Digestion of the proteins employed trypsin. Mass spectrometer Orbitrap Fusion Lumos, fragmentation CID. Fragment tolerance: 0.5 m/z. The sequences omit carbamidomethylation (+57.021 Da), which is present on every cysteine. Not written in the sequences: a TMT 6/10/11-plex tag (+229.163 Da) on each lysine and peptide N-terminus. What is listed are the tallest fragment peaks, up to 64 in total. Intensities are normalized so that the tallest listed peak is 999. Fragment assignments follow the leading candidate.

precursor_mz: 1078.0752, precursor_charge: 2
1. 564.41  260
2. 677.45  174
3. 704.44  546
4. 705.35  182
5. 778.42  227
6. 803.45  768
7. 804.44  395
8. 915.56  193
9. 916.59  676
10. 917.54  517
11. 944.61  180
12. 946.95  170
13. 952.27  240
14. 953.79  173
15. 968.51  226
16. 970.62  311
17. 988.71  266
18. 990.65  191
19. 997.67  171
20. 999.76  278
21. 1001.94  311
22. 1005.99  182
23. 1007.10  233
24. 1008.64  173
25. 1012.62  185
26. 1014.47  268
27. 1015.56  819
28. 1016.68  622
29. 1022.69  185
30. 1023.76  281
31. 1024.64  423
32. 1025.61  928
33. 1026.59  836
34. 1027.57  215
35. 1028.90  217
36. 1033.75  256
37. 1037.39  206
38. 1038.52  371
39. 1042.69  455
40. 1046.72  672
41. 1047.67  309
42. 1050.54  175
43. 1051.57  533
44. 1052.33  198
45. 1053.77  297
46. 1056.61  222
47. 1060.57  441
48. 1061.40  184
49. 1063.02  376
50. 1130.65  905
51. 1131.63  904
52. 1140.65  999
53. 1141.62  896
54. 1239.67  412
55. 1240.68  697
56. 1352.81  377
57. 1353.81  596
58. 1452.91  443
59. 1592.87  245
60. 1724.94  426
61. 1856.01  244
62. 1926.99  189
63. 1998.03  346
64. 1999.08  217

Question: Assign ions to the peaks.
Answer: y3 564.41; y4 677.45; b5 704.44; b5 13C 705.35; y5 778.42; b6 803.45; b6 13C 804.44; b7 916.59; b8-18 997.67; y7-17 1008.64; b8 1015.56; b8 13C 1016.68; y7 1025.61; b9 1130.65; y8 1140.65; y8 13C 1141.62; y9 1239.67; y10 1352.81

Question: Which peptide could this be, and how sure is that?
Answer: AMGSQVLVDCSTLTSK, 99%